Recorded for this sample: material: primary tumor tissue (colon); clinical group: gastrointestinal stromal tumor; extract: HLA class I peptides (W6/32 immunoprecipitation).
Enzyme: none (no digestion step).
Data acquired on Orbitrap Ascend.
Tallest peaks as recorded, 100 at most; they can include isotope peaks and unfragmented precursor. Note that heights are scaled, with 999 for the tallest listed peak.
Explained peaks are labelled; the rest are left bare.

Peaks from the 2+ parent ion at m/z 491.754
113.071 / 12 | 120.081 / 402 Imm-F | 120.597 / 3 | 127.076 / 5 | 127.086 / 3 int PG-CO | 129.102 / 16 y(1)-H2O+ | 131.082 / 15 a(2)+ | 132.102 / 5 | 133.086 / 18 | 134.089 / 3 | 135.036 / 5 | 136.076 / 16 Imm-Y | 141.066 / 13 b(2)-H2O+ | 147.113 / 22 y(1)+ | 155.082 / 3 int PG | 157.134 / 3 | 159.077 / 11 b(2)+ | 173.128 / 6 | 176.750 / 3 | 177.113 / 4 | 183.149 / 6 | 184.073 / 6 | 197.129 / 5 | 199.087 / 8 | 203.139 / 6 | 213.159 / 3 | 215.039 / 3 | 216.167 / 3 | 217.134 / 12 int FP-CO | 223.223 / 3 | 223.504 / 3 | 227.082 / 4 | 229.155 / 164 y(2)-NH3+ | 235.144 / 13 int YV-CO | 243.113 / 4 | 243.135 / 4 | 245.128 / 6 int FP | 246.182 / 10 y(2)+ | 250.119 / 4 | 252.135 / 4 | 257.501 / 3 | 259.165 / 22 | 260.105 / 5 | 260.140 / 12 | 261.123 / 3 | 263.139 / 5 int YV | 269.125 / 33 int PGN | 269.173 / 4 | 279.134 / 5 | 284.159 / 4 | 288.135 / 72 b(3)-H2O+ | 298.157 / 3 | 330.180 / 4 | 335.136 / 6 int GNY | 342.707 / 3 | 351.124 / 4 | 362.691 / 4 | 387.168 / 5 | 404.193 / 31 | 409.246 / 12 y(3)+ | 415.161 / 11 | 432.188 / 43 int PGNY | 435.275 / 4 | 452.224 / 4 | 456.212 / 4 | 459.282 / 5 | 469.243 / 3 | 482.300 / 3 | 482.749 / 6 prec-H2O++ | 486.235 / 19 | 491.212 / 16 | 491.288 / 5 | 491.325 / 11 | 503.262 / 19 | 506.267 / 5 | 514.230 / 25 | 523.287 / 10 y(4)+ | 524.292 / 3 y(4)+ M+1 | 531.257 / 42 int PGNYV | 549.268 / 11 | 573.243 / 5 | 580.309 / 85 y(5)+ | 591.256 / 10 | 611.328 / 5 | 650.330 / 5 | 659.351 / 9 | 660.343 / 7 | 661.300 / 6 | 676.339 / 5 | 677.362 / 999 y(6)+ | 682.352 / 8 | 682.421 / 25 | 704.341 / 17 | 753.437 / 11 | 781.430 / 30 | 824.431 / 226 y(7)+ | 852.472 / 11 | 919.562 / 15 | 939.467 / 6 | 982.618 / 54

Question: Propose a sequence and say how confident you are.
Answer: GTFPGNYVK (confidence 0.99)

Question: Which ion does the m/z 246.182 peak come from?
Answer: m/z 246.182 = y(2)+; the last 2 residues (VK), charge 1+.

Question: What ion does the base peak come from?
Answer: m/z 677.362 is due to y(6)+, that is, the last 6 residues (PGNYVK), charge 1+.